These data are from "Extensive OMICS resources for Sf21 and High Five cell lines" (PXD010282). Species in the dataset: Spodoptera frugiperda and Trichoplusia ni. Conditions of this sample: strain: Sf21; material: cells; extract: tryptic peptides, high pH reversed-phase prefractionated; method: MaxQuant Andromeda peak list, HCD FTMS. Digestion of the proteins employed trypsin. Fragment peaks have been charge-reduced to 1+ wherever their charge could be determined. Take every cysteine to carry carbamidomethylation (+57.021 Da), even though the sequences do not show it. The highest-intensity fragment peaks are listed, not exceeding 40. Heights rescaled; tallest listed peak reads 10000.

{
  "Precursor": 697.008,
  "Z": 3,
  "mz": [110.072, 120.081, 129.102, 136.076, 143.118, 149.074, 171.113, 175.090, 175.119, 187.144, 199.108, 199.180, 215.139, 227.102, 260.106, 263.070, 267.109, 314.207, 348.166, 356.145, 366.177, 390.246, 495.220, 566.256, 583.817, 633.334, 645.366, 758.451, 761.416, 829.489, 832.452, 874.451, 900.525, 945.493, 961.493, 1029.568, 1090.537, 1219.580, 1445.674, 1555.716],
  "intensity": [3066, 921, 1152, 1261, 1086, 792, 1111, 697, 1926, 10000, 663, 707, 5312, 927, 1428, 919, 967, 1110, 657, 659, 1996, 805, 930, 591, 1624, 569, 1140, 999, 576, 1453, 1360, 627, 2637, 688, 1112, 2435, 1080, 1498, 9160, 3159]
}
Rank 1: TLVAMQPEEEEAEEISKR 0.99
Modified residues: none
Formula: C87H145N23O34S
Monoisotopic mass: 2088.0045 Da
Share of listed intensity explained: 62%
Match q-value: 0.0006
Protein: Splicing factor 45 (LOC118279090, A0A2H1VNE7)
Species: Spodoptera frugiperda
Observed mass: 2088.002 Da
Fragment ions: 143.12 -> internal-VA-CO, 171.11 -> internal-VA, 175.12 -> y1, 187.14 -> a2, 199.11 -> internal-PE-CO, 215.14 -> b2, 227.10 -> internal-PE, 260.11 -> internal-MQ, 314.21 -> b3, 356.15 -> internal-PEE, 390.25 -> y3, 761.42 -> y6, 832.45 -> y7, 961.49 -> y8, 1090.54 -> y9, 1219.58 -> y10, 1445.67 -> y12, 1555.72 -> y13-H2O